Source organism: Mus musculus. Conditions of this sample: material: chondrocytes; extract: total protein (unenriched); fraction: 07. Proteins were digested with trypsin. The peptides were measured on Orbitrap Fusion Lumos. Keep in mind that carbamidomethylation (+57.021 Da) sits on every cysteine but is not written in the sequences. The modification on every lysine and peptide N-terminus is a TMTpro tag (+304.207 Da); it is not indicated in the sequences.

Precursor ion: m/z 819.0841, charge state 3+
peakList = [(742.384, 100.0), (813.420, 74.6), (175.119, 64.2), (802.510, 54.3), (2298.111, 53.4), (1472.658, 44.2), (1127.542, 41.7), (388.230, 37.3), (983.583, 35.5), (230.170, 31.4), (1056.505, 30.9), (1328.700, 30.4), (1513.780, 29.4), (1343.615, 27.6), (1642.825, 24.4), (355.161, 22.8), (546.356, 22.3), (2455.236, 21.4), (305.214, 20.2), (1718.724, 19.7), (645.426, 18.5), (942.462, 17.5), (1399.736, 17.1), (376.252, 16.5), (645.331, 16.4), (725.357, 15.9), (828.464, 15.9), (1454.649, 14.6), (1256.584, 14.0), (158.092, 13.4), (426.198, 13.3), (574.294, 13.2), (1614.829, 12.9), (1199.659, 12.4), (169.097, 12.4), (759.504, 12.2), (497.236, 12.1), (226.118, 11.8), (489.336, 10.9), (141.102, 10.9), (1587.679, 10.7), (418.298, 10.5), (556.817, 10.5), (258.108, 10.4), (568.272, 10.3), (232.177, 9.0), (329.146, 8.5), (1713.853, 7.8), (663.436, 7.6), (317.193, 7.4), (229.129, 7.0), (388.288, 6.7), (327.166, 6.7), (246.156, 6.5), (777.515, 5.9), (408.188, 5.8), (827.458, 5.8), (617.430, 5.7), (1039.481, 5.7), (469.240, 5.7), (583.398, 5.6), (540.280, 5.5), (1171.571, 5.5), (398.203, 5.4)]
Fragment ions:
y1 175.119
y2 246.156
y3 317.193
y4 388.230
y6 574.294
y7 645.331
y8 742.384
y9 813.420
y10 942.462
y11 1056.505
y12 1127.542
y13 1256.584
y14 1343.615
y15 1472.658
y16 1587.679
y17 1718.724
b3 983.583
b4^2 556.817
b5 1199.659
b6 1328.700
b7 1399.736
b8 1513.780
b9 1642.825
b10 1713.853
y1-NH3 158.092
y2-NH3 229.129
y8-NH3 725.357
y11-NH3 1039.481
y15-H2O 1454.649
a9 1614.829
parent 2455.236
internal AP-CO 141.102
internal AP 169.097
internal PAG 226.118
internal AGE 258.108
internal AGEA 329.146
internal PAGE 355.161
internal PAGEA 426.198
internal PAGEAA 497.236
cleaved tag 305.214
Sequence: KMDESEANEAPAGEAAAR
Probability correct: 99%
Modified residues: only the fixed ones | Error: -0.1 ppm | Intensity explained: 73% | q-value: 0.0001 | Protein's organism: Mus musculus | Residues whose order the peaks leave open: G13-E14